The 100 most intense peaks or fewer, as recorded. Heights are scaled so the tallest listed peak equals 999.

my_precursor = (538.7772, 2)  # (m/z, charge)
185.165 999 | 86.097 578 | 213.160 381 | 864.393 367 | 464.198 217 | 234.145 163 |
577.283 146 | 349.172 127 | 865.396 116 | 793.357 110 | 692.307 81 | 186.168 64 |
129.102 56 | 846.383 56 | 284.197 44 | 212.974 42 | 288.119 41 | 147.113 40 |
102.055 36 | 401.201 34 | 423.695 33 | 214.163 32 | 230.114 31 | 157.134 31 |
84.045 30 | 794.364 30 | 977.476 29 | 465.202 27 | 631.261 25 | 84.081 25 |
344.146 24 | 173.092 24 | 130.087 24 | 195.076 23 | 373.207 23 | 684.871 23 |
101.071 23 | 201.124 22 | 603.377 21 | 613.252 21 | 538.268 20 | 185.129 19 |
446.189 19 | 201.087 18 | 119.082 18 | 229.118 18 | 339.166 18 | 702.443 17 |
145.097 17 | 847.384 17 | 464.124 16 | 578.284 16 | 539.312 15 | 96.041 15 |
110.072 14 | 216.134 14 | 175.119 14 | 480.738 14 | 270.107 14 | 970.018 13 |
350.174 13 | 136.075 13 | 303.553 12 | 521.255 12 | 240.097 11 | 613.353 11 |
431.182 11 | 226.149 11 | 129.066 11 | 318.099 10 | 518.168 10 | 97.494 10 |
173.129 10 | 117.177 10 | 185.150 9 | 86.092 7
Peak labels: y(1)+ 147.113 | y(2)+ 234.145 | y(3)+ 349.172 | y(4)+ 464.198 | y(5)+ 577.283 | y(6)+ 692.307 | y(7)+ 793.357 | y(8)+ 864.393 | y(9)+ 977.476 | b(2)+ 213.160 | b(3)+ 284.197 | b(6)+ 613.353 | y(1)-H2O+ 129.102 | y(1)-NH3+ 130.087 | y(2)-H2O+ 216.134 | y(4)-H2O+ 446.189 | y(8)-H2O+ 846.383 | y(8)-H2O++ 423.695 | a(2)+ 185.165 | AT-CO internal 145.097 | IA-CO internal 157.134 | AT internal 173.092 | IA internal 185.129 | DI-CO internal 201.124 | DI internal 229.118 | ATD-H2O internal 270.107 | ATD internal 288.119 | DIN[+0.9840] internal 344.146 | IATD internal 401.201 | imm. K-NH3 84.081 | imm. L/I 86.097 | a(2)+ iso1 186.168 | b(2)+ iso1 214.163 | y(3)+ iso1 350.174 | y(4)+ iso1 465.202 | y(5)+ iso1 578.284 | y(7)+ iso1 794.364 | y(8)-H2O+ iso1 847.384 | y(8)+ iso1 865.396
Interpretation: VIATDIN[+0.9840]DSK (confidence 0.99)
PTMs: deamidation on N7 | Monoisotopic mass: 1075.5397 Da | Mass error: +0.1 ppm | Explained intensity: 86% | Bond coverage: 9 of 9 | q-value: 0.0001 | Species: Bos taurus | Observed mass: 1075.540 Da

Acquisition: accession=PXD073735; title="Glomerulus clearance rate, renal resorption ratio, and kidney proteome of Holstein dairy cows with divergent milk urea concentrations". The biological material was derived from Bos taurus. Digestion enzyme: trypsin. Spectra from Q Exactive HF.